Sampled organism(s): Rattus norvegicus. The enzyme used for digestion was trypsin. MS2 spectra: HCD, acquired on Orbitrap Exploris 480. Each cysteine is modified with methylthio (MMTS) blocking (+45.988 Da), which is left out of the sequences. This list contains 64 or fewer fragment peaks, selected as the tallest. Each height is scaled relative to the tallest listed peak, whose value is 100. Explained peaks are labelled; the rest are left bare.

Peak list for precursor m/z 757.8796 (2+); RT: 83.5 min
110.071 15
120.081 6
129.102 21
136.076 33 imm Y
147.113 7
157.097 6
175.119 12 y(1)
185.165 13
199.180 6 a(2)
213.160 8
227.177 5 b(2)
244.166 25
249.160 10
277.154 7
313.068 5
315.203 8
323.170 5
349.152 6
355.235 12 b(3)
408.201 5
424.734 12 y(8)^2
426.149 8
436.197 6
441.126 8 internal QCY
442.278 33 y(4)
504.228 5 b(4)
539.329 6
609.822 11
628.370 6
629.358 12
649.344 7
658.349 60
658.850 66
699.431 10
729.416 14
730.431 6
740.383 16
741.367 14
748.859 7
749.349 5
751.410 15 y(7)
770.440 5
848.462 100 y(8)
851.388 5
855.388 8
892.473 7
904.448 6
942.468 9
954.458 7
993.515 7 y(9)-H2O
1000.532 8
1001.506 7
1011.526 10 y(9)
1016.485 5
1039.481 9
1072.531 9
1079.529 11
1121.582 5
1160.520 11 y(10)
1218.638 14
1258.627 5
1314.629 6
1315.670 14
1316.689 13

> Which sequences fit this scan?
LLQCYPPPDPAVR (99%)

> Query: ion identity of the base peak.
The peak at m/z 848.462 is assigned to y(8), which represents the last 8 residues (PPPDPAVR), charge 1+.

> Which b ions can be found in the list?
b2, b3 and b4.

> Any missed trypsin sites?
None present.